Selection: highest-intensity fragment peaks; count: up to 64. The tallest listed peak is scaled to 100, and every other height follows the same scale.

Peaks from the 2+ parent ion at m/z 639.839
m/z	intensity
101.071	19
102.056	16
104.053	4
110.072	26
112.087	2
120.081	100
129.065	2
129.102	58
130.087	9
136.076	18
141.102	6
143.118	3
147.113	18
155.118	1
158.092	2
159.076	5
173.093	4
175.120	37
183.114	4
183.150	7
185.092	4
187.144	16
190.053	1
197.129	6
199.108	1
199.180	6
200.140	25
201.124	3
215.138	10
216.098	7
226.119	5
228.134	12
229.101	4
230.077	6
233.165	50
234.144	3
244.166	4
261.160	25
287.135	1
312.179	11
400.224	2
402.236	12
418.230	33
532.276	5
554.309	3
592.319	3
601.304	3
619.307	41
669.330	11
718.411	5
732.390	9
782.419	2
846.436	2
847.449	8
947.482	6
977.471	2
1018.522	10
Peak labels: 101.071 is imm(Q) | 120.081 is imm(F) | 129.102 is y(1)-H2O | 130.087 is y(1)-NH3 | 147.113 is y(1) | 159.076 is int AS | 183.114 is int IS-H2O | 185.092 is int PS | 201.124 is int IS | 216.098 is int SQ | 233.165 is a(2) | 234.144 is y(2) | 261.160 is b(2) | 287.135 is int ASQ | 400.224 is y(4)-H2O | 418.230 is y(4) | 532.276 is y(5) | 619.307 is y(6) | 732.390 is y(7) | 947.482 is y(9) | 1018.522 is y(10)
Proposed sequence: FLASQISNPSSK, confident, 99%
Formula: C56H91N15O19
Calculated mass: 1277.6616 Da
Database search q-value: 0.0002

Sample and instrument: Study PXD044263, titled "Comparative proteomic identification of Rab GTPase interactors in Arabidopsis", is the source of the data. The biological material was derived from Arabidopsis thaliana. Conditions of this sample: strain: Col-0; material: roots; treatment: naphthyl acetic acid; dose: 5 µM; time: 3 days after treatment (17 days growth); medium: 0.3x Murashige and Skoog, 1% sucrose, liquid; extract: anti-GFP co-immunoprecipitation of crosslinked microsomes. enzyme=trypsin. Measurements were performed with Q Exactive as the instrument.